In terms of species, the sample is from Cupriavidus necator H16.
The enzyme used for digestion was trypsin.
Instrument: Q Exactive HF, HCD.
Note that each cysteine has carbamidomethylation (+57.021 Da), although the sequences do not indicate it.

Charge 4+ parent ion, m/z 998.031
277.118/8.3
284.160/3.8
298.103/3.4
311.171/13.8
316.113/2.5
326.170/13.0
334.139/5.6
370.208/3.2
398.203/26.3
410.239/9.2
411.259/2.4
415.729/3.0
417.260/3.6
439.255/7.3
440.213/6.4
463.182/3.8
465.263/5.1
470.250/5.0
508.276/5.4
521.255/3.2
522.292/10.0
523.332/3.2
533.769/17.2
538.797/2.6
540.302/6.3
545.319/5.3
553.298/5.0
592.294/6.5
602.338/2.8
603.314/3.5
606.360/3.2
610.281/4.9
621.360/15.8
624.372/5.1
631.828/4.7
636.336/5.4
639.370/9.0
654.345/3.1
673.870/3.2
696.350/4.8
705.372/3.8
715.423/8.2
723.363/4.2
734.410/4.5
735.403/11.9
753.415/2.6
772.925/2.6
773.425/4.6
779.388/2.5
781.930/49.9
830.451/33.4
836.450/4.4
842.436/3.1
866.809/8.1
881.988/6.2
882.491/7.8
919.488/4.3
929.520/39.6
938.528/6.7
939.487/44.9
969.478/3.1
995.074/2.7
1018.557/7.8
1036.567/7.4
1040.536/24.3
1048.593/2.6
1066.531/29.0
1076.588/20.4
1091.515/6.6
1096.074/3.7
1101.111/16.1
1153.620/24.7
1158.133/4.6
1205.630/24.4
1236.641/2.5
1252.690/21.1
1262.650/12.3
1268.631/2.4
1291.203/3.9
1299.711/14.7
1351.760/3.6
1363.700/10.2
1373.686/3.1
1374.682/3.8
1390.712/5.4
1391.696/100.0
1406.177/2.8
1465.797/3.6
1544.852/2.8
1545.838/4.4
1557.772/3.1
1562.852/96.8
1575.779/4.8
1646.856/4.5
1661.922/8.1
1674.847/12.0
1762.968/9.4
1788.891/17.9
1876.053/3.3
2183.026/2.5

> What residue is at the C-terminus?
Lysine (K).

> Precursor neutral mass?
Mass (neutral) 3988.095 Da, computed as (m/z − 1.00728) × 4.

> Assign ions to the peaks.
b(13) (1391.696); y(15) (1562.852); y(15)++ (781.930); y(9) (939.487); b(9) (929.520); b(8) (830.451); int(PSVN) (398.203); y(11) (1153.620); b(11) (1205.630); y(10) (1040.536); y(12) (1252.690); b(10) (1076.588); b(17) (1788.891); y(21)++ (1101.111); y(25)++ (1299.711); int(VNP) (311.171); int(PDL) (326.170); b(12) (1262.650); b(16) (1674.847); a(13) (1363.700); y(17) (1762.968); int(VPNV) (410.239); int(PDLLTV) (639.370); int(FE) (277.118); b(7) (715.423); y(16) (1661.922); y(25)+++ (866.809); y(17)++ 13C (882.491); int(PDLL) (439.255); y(18)++ (938.528); y(6) (592.294); int(NPDL) (440.213); int(PDLLT) (540.302); y(17)++ (881.988); int(FEG) (334.139); b(5) (545.319); int(PNVVLT) (624.372); b(9)++ (465.263); y(9)++ (470.250); int(PSVNPD) (610.281); b(13)++ (696.350); b(15) (1575.779); b(12)++ (631.828); y(15)-H2O++ 13C (773.425); y(22)++ (1158.133); a(16) (1646.856); y(21)+++ (734.410); y(15)-NH3 (1545.838); y(25)-NH3++ (1291.203); int(PSV) (284.160); int(FEGE) (463.182); y(7) (705.372); b(13)-H2O 13C (1374.682); y(13) (1351.760); b(3) (417.260); y(14) (1465.797); b(11)++ (603.314); int(EGE-H2O) (298.103); y(18) (1876.053); y(5) (521.255); b(15)-H2O (1557.772); y(8) (842.436); b(13)-H2O (1373.686); b(8)++ (415.729); y(15)-H2O (1544.852); b(6) (602.338); y(19)++ (995.074); a(10) (1048.593); b(10)++ (538.797); y(15)-H2O++ (772.925); int(EGE) (316.113); b(15)-H2O++ (779.388); int(LTVP) (411.259)

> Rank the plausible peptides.
RIFGAGLDVFEGEPSVNPDLLTVPNVVLTPHIASASEK (confident)

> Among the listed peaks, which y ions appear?
y5, y6, y7, y8, y9, y10, y11, y12, y13, y14, y15, y16, y17, y18, y19, y21, y22 and y25.

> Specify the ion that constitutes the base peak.
The annotation at m/z 1391.696 is b(13), which stands for the first 13 residues (RIFGAGLDVFEGE), charge 1+.

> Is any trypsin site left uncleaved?
Count: 1. Location: after R1.